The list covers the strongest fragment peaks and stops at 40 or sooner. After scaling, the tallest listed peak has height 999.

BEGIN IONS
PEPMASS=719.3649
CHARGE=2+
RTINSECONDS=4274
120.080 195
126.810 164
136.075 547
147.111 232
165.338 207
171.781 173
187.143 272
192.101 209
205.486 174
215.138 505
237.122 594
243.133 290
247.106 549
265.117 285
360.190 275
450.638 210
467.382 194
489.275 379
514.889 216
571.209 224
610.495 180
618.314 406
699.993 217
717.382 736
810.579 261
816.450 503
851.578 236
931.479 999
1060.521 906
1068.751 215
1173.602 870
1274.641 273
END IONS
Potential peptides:
- YTLEDVVESLNR - high
Calculated monoisotopic mass: 1436.7147 Da; Matched intensity: 72%; Bonds covered: 8 of 11; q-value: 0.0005; Precursor neutral mass: 1436.715 Da; Order taken from the database: S9-R12
Peak identities:
mz,ion
136.08,immonium Y
187.14,int TL-CO
215.14,int TL
237.12,a2
243.13,int LE
247.11,b2-H2O
265.12,b2
360.19,b3-H2O
489.28,y4
618.31,y5
717.38,y6
816.45,y7
931.48,y8
1060.52,y9
1173.60,y10
1274.64,y11

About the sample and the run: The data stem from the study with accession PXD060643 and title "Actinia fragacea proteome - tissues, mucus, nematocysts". Organism of origin: Actinia fragacea. Experimental condition: extract: SDT buffer protein extract, trypsin digest. Digestion: trypsin. The instrument was Q Exactive HF.